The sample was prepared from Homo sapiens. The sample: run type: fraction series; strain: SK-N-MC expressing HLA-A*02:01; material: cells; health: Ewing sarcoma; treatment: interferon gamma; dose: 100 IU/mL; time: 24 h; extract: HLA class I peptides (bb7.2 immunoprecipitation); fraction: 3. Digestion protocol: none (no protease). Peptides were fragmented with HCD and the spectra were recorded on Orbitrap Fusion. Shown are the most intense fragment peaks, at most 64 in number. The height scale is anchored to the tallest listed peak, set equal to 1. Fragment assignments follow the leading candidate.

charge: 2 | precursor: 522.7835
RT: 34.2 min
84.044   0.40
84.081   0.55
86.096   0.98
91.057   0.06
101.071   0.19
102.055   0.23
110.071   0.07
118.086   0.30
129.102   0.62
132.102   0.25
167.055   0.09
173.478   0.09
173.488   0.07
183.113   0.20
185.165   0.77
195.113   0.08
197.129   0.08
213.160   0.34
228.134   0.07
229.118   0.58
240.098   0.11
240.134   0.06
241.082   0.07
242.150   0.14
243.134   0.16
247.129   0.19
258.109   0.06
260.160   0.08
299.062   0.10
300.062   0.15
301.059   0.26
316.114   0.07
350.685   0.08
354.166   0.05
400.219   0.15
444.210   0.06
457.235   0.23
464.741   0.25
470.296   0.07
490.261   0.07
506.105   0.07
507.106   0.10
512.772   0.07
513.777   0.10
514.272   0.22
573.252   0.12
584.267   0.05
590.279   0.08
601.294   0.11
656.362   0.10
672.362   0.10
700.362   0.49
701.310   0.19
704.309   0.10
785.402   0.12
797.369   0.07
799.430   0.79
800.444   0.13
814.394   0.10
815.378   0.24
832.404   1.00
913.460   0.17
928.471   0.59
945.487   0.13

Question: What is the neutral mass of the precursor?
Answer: The neutral mass is 1043.552 Da, from (m/z − 1.00728) × 2.

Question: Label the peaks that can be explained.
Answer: 132.10: y1 +L, 260.16: y2 +Q, 704.31: y6, 832.40: y7 +K, 945.49: y8 +I, 213.16: b2 +VI, 470.30: b4 +KE, 656.36: b6 +GE, 785.40: b7 +E, 913.46: b8 +Q, 457.24: b8(2+), 242.15: y2-H2O, 243.13: y2-NH3, 814.39: y7-H2O, 815.38: y7-NH3, 185.17: a2, 513.78: prec-H2O(2+), 514.27: prec-NH3(2+), 240.10: int. EQ-H2O, 258.11: int. EQ, 316.11: int. EGE, 444.21: int. KEGE, 84.04: imm. E-H2O, 84.08: imm. K-NH3, 86.10: imm. L/I, 101.07: imm. Q, 102.06: imm. E

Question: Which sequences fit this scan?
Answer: VIKEGEEQL (99%)

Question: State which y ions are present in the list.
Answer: y1, y2, y6, y7 and y8.

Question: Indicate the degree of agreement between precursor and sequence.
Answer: The calculated m/z equals 522.7822; accordingly, the error equals +2.4 ppm.

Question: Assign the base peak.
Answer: The identity of the m/z 832.404 peak is y7: the last 7 residues (KEGEEQL), charge 1+.

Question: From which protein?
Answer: DNA-directed RNA polymerase II subunit RPB2 (POLR2B, P30876), residues 132 to 140.